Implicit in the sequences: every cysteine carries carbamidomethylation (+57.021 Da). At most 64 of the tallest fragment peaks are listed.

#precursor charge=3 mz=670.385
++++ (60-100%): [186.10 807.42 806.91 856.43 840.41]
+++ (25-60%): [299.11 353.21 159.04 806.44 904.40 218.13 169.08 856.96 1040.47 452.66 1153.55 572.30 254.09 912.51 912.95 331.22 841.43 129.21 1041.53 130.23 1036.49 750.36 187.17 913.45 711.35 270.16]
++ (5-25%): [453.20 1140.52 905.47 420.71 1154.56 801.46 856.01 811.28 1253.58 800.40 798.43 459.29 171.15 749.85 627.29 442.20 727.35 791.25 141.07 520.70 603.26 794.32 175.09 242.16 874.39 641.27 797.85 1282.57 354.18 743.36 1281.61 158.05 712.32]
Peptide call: ANLVLRPTNETEVLQIAK 99%
Modified residues: none
Elemental formula: C88H153N25O28
Monoisotopic mass: 2008.1317 Da
Share of listed intensity explained: 32%
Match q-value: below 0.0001
Source protein: FAD linked oxidase-like (Tery_3682, Q10YD1)
Species: Trichodesmium erythraeum
Precursor neutral mass: 2008.133 Da
Fragment annotation: 218.13 y2+ | 331.22 y3+ | 459.29 y4+ | 572.30 y5+ | 800.40 y7+ | 750.36 y13++ | 806.91 y14++ | 856.43 y15++ | 912.51 y16++ | 186.10 b2+ | 299.11 b3+ | 840.41 b15++ | 169.08 b2-NH3+ | 158.05 a2+

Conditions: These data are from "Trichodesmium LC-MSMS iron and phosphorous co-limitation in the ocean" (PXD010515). Organism: Trichodesmium erythraeum IMS101. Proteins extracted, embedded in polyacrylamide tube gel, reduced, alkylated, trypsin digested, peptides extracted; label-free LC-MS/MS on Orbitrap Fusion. Sample details: strain: IMS101. The digest was prepared with trypsin. Mass spectrometer used: Orbitrap Fusion. Fragment m/z values are accurate only to about 0.5.